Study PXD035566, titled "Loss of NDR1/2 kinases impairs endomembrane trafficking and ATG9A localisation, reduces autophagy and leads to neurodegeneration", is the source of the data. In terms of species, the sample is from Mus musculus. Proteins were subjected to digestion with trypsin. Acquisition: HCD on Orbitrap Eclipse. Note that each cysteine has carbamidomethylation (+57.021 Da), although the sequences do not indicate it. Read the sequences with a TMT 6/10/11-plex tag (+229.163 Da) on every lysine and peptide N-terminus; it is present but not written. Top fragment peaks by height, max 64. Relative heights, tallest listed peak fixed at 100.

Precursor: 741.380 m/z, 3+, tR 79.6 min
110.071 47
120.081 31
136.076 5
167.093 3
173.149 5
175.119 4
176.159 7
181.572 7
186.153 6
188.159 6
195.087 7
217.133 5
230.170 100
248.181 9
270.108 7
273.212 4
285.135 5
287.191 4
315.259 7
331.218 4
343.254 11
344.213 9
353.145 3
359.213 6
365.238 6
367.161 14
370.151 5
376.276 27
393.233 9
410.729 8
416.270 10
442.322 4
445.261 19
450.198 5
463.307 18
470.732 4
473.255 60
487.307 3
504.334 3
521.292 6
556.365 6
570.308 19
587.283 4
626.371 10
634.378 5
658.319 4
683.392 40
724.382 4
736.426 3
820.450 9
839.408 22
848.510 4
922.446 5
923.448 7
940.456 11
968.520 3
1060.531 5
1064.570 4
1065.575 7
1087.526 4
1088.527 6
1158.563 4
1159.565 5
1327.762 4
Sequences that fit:
* GGEPPGDTFAPFHGYSK (99%)
Modified residues: only the fixed ones
Elemental formula: C97[13C]8H150N22[15N]2O29
Explained intensity: 72%
Bond coverage: 14 of 16
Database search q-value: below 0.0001
Source protein: Ras/Rap GTPase-activating protein SynGAP (Syngap1, F6SEU4)
Protein positions: 968-984
Protein's organism: Mus musculus
Precursor neutral mass: 2221.118 Da
Ions assigned:
* 110.07 = imm H
* 120.08 = imm F
* 136.08 = imm Y
* 167.09 = int(HG-CO)
* 195.09 = int(HG)
* 230.17 = cleaved tag
* 270.11 = int(PGD)
* 285.14 = int(FH)
* 287.19 = b1
* 344.21 = b2
* 367.16 = int(PPGD)
* 376.28 = y1
* 410.73 = y5^2+
* 445.26 = a3
* 463.31 = y2
* 473.26 = b3
* 570.31 = b4
* 626.37 = y3
* 683.39 = y4
* 724.38 = b6
* 820.45 = y5
* 839.41 = b7
* 922.45 = b8-H2O
* 940.46 = b8
* 1064.57 = y7
* 1087.53 = b9
* 1158.56 = b10
* 1159.57 = b10 13C